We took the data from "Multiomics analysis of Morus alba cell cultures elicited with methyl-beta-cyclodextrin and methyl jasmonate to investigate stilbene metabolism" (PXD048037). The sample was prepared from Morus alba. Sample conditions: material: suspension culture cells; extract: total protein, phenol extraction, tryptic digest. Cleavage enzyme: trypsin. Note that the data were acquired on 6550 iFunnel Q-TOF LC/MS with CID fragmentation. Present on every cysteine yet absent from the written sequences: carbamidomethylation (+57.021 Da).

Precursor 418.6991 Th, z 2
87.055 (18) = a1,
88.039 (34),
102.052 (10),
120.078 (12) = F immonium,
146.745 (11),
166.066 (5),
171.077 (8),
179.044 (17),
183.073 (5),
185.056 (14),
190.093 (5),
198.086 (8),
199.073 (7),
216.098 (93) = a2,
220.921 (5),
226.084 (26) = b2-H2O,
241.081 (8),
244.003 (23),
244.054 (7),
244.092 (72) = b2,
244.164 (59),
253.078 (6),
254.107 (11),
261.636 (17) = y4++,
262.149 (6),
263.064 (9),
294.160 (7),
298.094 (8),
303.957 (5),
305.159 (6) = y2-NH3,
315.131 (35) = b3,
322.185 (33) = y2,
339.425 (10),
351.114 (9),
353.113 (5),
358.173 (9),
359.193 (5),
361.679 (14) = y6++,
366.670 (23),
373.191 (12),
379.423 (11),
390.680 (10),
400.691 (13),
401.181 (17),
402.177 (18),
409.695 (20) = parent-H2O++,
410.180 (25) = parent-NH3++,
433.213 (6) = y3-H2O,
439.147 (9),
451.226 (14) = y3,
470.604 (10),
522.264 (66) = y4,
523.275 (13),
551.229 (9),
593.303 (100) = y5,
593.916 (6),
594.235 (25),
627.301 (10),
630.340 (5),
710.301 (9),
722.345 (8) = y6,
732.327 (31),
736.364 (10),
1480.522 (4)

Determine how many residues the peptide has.
The peptide has 7 residues.

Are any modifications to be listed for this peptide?
None.

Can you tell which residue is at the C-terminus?
Arginine (R)

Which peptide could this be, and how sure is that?
NEAAEFR
Certainty: secure
Runners-up: n/a

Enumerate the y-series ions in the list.
y2, y3, y4, y5 and y6.